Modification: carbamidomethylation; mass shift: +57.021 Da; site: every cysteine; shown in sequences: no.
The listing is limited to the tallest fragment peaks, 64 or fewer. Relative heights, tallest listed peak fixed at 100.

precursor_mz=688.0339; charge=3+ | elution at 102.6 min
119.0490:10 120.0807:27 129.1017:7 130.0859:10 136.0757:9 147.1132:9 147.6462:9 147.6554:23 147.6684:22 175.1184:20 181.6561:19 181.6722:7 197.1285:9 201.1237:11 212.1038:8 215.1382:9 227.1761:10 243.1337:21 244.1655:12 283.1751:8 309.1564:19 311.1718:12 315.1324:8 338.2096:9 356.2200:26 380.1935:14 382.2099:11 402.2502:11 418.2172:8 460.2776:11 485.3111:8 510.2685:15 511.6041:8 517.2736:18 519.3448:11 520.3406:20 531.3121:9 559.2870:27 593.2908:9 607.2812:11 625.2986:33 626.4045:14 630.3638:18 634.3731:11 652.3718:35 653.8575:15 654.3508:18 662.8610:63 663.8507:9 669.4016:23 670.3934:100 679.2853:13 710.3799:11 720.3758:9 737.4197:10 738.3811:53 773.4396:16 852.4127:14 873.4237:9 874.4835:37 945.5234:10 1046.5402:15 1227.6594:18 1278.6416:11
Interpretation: PGGVAQDLPPNAATEIAEALK [high]
Modified residues: none; Molecular formula: C90H148N24O31; Calculated monoisotopic mass: 2061.0742 Da; Mass error: +2.7 ppm; Bond coverage: 13 of 20; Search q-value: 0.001; From protein: NADH-quinone oxidoreductase subunit D (nuoD, P9WJH5); Species: Mycobacterium tuberculosis
Ion assignments:
119.0490 10 unassigned
120.0807 27 unassigned
129.1017 7 y1-H2O
130.0859 10 y1-NH3
136.0757 9 unassigned
147.1132 9 y1
147.6462 9 unassigned
147.6554 23 unassigned
147.6684 22 unassigned
175.1184 20 unassigned
181.6561 19 unassigned
181.6722 7 unassigned
197.1285 9 unassigned
201.1237 11 unassigned
212.1038 8 b3
215.1382 9 unassigned
227.1761 10 unassigned
243.1337 21 unassigned
244.1655 12 unassigned
283.1751 8 a4
309.1564 19 int PPN
311.1718 12 b4
315.1324 8 int AQD
338.2096 9 unassigned
356.2200 26 unassigned
380.1935 14 int PPNA
382.2099 11 b5
402.2502 11 unassigned
418.2172 8 unassigned
460.2776 11 y4
485.3111 8 unassigned
510.2685 15 b6
511.6041 8 unassigned
517.2736 18 unassigned
519.3448 11 unassigned
520.3406 20 unassigned
531.3121 9 y5
559.2870 27 unassigned
593.2908 9 unassigned
607.2812 11 b7-H2O
625.2986 33 b7
626.4045 14 unassigned
630.3638 18 unassigned
634.3731 11 unassigned
652.3718 35 unassigned
653.8575 15 y13-H2O^2+
654.3508 18 y13-NH3^2+
662.8610 63 y13^2+
663.8507 9 unassigned
669.4016 23 unassigned
670.3934 100 unassigned
679.2853 13 unassigned
710.3799 11 a8
720.3758 9 b8-H2O
737.4197 10 unassigned
738.3811 53 b8
773.4396 16 y7
852.4127 14 unassigned
873.4237 9 unassigned
874.4835 37 y8
945.5234 10 y9
1046.5402 15 unassigned
1227.6594 18 y12
1278.6416 11 unassigned

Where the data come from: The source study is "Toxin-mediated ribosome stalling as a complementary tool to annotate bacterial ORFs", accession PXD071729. The sample was prepared from Mycobacterium tuberculosis H37Rv. Enzymatic digestion was performed using trypsin. Instrument: Orbitrap Eclipse.